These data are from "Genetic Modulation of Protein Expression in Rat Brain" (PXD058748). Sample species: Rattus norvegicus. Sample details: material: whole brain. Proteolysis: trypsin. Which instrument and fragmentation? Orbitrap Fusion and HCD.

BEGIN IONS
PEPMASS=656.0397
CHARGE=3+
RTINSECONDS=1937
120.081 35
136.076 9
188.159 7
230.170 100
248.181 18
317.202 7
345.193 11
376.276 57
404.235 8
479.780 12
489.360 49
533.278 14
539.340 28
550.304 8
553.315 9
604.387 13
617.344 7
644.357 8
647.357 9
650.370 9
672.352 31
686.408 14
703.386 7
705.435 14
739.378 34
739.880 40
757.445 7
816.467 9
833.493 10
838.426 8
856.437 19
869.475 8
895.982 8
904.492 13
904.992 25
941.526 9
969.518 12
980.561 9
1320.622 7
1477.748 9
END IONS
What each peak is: imm(F) = 120.081, tag ion = 230.170, b1 = 317.202, b4^2+ = 345.193, y1 = 376.276, b2 = 404.235, y2 = 489.360, b3 = 533.278, y3 = 604.387, p-17^3+ = 650.370, b4-17 = 672.352, y4 = 705.435, b11^2+ = 739.378, b11^2+ isotope = 739.880, y5-17 = 816.467, y5 = 833.493, b6-17 = 856.437, b7-17 = 969.518, y6 = 980.561, b11 = 1477.748
What it could be:
* (+229.16)-SSERPSLFQTDLK(+229.16) - very high
Formula: C81[13C]8H146N20[15N]2O27; Theoretical neutral mass: 1965.0937 Da; Precursor mass error: +1.8 ppm; Matched intensity: 69%; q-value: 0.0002; Protein match: Kinase D-interacting substrate of 220 kDa (Kidins220, Q9EQG6); Location: 1488-1500; Protein's organism: Rattus norvegicus; Measured neutral mass: 1965.097 Da; Stretches of unproven order: P5-L7